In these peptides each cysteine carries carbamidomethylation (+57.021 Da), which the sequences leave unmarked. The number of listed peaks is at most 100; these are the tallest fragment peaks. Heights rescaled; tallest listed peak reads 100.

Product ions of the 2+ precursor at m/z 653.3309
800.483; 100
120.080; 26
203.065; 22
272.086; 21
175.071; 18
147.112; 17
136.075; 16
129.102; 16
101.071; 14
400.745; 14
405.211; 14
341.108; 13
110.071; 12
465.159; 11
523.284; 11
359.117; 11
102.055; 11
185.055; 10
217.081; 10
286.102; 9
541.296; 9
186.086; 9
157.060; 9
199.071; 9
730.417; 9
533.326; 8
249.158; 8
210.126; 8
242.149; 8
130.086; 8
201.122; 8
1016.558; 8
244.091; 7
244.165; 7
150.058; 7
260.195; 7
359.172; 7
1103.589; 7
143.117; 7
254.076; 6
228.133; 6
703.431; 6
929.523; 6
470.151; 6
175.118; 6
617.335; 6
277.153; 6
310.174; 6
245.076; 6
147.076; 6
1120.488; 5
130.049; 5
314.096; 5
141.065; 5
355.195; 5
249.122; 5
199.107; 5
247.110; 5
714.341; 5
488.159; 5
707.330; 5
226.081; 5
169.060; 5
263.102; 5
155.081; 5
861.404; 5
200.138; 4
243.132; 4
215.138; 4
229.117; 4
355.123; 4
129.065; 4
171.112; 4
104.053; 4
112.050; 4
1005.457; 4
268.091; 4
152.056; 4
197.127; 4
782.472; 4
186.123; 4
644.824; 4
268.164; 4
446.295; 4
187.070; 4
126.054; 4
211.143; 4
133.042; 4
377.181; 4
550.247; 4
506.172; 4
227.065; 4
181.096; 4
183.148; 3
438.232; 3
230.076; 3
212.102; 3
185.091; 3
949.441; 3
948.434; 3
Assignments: y(1) 147.112; y(2) 260.195; y(4) 446.295; y(5) 533.326; y(7) 703.431; y(8) 800.483; y(8)^2 400.745; y(9) 929.523; y(10) 1016.558; y(11) 1103.589; b(2) 203.065; b(5) 506.172; y(1)-H2O 129.102; y(1)-NH3 130.086; y(8)-H2O 782.472; b(2)-H2O 185.055; b(3)-H2O 272.086; b(4)-H2O 359.117; b(5)-H2O 488.159; a(2) 175.071; int PGL 268.164; int PGLS 355.195; int PGLSSV 541.296; E immonium 102.055
Top hit: DSSSEPGLSSVIK
Confidence: firm, 99%
Next best: none
Mods: none
Elemental formula: C54H92N14O23
Theoretical neutral mass: 1304.6460 Da
Mass error: +1.0 ppm
Measured neutral mass: 1304.647 Da
Order not fixed by the main ion series: D1-S2, G7-L8, S10-V11

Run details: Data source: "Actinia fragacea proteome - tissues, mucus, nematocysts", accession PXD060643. The specimen is from Actinia fragacea. The sample: extract: SDT buffer protein extract, trypsin digest. Protein cleavage by trypsin. MS2 spectra: HCD, acquired on Q Exactive HF.